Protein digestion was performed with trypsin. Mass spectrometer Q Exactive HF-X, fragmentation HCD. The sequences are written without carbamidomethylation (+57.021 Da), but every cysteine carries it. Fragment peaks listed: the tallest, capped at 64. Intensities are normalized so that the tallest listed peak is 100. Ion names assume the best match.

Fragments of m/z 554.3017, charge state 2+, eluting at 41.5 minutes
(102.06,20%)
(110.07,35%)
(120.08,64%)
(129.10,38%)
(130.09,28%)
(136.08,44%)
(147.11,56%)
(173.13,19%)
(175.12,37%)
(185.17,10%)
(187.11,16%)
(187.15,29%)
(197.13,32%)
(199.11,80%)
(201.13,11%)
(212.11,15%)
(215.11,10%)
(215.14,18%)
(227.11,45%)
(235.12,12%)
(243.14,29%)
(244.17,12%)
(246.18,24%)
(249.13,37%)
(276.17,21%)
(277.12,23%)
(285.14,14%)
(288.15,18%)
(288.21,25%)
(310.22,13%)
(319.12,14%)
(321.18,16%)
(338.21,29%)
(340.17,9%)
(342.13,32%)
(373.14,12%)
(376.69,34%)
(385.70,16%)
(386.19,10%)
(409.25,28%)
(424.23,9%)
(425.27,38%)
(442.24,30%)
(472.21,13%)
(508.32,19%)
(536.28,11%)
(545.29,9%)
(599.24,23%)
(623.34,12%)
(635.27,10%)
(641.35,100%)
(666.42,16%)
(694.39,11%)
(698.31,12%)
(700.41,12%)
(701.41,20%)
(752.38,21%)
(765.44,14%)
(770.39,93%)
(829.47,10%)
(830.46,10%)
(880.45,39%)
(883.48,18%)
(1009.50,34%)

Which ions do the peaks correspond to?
{"y(1) +R": 175.12, "y(2) +L": 288.21, "y(3) +H": 425.27, "y(5) +SE": 641.35, "y(5)++": 321.18, "y(6) +E": 770.39, "y(6)++": 385.70, "y(7) +I": 883.48, "y(7)++": 442.24, "b(3) +[-17.0265]-QII": 338.21, "y(6)-H2O": 752.38, "y(6)-H2O++": 376.69, "b(5)-H2O": 536.28, "a(2)": 197.13, "a(3)": 310.22, "precursor-H2O++": 545.29, "E immonium": 102.06, "H immonium": 110.07}

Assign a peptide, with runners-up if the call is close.
[-17.0265]-QIIESEHLR
Match confidence: firm